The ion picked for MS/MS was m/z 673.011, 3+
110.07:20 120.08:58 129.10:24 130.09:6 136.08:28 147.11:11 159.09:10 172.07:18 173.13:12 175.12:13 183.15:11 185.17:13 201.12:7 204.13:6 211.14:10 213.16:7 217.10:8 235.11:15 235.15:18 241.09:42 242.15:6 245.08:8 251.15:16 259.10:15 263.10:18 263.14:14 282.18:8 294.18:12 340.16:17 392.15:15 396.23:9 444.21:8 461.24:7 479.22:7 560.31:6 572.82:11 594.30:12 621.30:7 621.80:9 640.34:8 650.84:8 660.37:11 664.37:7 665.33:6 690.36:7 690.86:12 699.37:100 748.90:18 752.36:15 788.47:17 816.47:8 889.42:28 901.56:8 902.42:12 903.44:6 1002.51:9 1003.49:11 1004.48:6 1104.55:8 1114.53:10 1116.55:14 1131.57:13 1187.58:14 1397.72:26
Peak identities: no ion series assigned
Peptide: not identified
Observed mass: 2016.011 Da

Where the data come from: Peptides were produced with trypsin as the protease. Instrument used: Orbitrap Fusion Lumos. Fragmentation used: HCD.